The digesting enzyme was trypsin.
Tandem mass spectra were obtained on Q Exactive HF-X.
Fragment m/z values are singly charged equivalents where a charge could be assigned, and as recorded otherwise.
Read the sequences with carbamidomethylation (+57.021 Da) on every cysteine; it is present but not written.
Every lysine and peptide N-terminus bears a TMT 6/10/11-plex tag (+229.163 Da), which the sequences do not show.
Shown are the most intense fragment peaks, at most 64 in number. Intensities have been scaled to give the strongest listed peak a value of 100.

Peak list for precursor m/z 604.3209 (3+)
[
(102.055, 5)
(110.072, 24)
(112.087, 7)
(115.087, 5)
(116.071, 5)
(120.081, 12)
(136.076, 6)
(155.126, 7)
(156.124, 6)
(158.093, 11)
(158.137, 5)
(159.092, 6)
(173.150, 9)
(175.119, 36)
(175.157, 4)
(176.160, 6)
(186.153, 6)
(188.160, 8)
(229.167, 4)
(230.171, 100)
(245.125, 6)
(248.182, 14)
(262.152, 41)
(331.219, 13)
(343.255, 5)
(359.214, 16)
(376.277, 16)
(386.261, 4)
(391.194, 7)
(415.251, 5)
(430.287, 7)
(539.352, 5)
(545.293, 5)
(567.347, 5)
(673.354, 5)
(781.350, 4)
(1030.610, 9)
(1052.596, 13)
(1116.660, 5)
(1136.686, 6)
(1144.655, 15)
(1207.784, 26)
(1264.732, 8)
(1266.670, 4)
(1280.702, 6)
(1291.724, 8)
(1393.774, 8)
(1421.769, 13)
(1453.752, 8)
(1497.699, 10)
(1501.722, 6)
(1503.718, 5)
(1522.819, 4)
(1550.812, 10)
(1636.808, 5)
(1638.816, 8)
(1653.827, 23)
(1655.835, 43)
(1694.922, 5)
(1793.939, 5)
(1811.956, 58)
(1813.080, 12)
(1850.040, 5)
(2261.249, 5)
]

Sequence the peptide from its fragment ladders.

At charge 3+, a precursor m/z of 604.3209 gives a neutral mass of 1809.941 Da.

y ladder as read from the C-terminus, with water plus a proton (19.018) as the base:
y1 175.119: +156.101 = R
y2 262.152: +87.033 = S
y3 391.194: +129.042 = E
y ion 781.350: +390.156 = a gap (residues unknown)
y ion 1266.670: +485.320 = a gap that may be K(+229.16) + Q (this step gives no order)
How far from the last y ion to MH+? 544.28 = a gap that may be E + W, after taking off the terminal +229.16 (this step gives no order)

b ions, from the N-terminus, starting at a proton (1.007):
b1 359.214: +358.207 = E with the terminal +229.16
b2 545.293: +186.079 = W
b3 673.354: +128.061 = Q
b4 1030.610: +357.256 = K(+229.16)
b5 1144.655: +114.045 = N
b6 1291.724: +147.069 = F

Between the cleavages of b 1291.724 and y 391.194, by the precursor mass: 129.04 = E

Peptide matched to the spectrum: EWQKNFEESR, computed mass 1809.942 Da.

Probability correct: 0.99
Marked peaks: 230.171 cleaved tag | 262.152 y2 | 175.119 y1 | 359.214 b1 | 1144.655 b5 | 331.219 a1 | 120.081 Imm-F | 158.093 y1-NH3 | 1030.610 b4 | 1291.724 b6 | 112.087 Imm-R-NH3 | 391.194 y3 | 159.092 Imm-W | 245.125 y2-NH3 | 545.293 b2 | 673.354 b3 | 1116.660 a5 | 102.055 Imm-E | 1266.670 y8 | 781.350 y6